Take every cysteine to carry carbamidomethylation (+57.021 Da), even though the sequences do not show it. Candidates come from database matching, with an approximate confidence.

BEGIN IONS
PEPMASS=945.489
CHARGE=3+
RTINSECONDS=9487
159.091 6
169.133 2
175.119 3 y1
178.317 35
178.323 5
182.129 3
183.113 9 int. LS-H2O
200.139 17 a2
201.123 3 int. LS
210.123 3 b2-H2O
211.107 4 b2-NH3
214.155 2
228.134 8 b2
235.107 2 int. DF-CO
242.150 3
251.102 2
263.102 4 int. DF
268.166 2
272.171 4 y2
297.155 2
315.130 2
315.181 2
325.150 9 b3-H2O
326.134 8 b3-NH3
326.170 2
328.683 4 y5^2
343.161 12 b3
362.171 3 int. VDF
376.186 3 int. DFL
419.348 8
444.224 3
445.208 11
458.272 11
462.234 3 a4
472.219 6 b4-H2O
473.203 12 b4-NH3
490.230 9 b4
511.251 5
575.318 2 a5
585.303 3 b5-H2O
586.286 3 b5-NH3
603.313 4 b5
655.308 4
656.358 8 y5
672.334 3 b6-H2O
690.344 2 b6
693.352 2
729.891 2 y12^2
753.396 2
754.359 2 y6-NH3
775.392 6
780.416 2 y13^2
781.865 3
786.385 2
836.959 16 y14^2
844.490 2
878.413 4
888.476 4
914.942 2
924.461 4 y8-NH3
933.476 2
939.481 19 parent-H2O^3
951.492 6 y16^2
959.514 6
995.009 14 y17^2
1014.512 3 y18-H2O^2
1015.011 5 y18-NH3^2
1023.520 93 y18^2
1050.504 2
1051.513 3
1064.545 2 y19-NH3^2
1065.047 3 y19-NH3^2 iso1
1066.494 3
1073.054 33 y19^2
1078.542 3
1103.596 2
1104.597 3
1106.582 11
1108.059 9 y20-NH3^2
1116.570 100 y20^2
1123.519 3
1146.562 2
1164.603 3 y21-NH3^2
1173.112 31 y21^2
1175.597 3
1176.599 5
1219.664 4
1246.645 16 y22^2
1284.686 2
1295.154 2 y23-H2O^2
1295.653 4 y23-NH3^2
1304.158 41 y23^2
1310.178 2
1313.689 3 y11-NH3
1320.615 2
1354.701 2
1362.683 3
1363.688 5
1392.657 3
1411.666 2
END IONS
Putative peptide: QVDFLSVGSNDLTQYLLAVDRNNPR
Probability: 99%
Could also be: nothing close
Modifications: none
Molecular formula: C123H196N36O41
Theoretical neutral mass: 2833.4359 Da
Backbone bonds with an ion: 14 of 24
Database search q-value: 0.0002
Measured neutral mass: 2833.445 Da
Order taken from the database: Q1-V2, N10-D11, Q14-D20, R21-N23

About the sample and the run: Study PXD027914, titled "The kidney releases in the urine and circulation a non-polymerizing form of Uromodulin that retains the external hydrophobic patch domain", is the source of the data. Sample details: organism: Homo sapiens; method: Orbitrap Fusion Lumos, trypsin digest, EThcD. Peptides were generated by digestion with trypsin. Fragment ions were generated by HCD.